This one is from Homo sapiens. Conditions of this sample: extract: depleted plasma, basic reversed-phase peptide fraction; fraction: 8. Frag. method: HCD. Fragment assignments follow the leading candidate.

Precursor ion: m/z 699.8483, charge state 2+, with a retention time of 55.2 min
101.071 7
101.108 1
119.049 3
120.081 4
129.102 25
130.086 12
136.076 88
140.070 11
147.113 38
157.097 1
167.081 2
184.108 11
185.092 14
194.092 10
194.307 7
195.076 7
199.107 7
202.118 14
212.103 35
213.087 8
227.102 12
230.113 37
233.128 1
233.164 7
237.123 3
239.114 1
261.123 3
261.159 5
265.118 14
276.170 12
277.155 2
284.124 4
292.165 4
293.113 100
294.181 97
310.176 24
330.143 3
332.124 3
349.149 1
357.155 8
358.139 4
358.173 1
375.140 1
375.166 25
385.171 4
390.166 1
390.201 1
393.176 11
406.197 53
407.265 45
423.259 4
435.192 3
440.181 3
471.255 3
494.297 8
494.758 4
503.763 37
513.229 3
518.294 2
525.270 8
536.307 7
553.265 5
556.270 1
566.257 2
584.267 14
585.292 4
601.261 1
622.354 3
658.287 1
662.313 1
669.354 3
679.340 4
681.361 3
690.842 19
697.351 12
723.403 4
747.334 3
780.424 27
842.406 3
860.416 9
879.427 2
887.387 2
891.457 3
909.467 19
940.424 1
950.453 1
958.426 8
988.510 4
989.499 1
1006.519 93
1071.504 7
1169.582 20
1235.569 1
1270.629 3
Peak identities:
147.113  y1 +K
310.176  y2 +Y
423.259  y3 +I
494.297  y4 +A
622.354  y5 +Q
723.403  y6 +T
780.424  y7 +G
909.467  y8 +E
1006.519  y9 +P
503.763  y9++
1169.582  y10 +Y
585.292  y10++
1270.629  y11 +T
230.113  b2 +QT
393.176  b3 +Y
129.102  y1-H2O
130.086  y1-NH3
292.165  y2-H2O
891.457  y8-H2O
988.510  y9-H2O
989.499  y9-NH3
494.758  y9-H2O++
212.103  b2-H2O
213.087  b2-NH3
375.166  b3-H2O
601.261  b5-H2O
658.287  b6-H2O
887.387  b8-H2O
958.426  b9-H2O
1071.504  b10-H2O
101.071  a1
202.118  a2
690.842  parent-H2O++
199.107  internal PE-CO
227.102  internal PE
233.128  internal YP-CO
237.123  internal TY-CO
261.123  internal YP
265.118  internal TY
277.155  internal IY
284.124  internal PEG
358.173  internal GTQA
385.171  internal PEGT
390.166  internal YPE
513.229  internal PEGTQ
584.267  internal PEGTQA
101.108  Imm-K
136.076  Imm-Y
Assignment: QTYPEGTQAIYK 99%
Mods: none; Chemical formula: C63H95N15O21; Calculated mass: 1397.6827 Da; Backbone bonds with an ion: 11 of 11; Protein match: Complement factor H (CFH, P08603); Residues: 40-51; Species: Homo sapiens